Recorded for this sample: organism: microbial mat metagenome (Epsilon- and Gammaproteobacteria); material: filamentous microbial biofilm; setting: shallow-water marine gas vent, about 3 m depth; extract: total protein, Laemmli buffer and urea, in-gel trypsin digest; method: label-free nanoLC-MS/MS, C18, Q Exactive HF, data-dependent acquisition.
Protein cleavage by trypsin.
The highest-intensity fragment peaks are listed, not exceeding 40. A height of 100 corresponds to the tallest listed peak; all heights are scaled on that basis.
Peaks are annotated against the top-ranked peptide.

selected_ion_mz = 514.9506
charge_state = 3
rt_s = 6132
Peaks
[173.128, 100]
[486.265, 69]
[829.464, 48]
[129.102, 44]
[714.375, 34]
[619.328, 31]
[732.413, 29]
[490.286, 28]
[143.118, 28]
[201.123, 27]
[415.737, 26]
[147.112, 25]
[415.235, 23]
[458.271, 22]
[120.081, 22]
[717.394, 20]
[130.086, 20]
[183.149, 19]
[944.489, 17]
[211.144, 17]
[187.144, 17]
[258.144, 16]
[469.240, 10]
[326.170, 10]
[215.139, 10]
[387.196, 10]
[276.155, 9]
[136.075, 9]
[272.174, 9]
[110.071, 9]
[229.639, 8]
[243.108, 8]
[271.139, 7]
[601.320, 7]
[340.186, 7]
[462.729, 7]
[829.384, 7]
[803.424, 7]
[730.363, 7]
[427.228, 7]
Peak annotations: y_1 +K at 147.112 | y_2 +E at 276.155 | y_4 +TI at 490.286 | y_5 +E at 619.328 | y_6 +L at 732.413 | y_7 +P at 829.464 | y_7^2 at 415.235 | y_8 +D at 944.489 | b_4 at 387.196 | b_5 +V at 486.265 | b_7 +ID at 714.375 | y_1-18 at 129.102 | y_1-17 at 130.086 | y_2-18 at 258.144 | y_5-18 at 601.320 | b_5-17 at 469.240 | a_5 at 458.271 | int(PL-28) at 183.149 | int(TI-28) at 187.144 | int(PL) at 211.144 | int(TI) at 215.139 | int(GNV) at 271.139 | int(IDP) at 326.170 | int(PLE) at 340.186
Potential peptides:
1) SKGNVIDPLETIEK: 99%
PTMs: none | Formula: C67H115N17O24 | Calculated monoisotopic mass: 1541.8301 Da | Precursor mass error: -0.1 ppm | Backbone bonds with an ion: 9 of 13 | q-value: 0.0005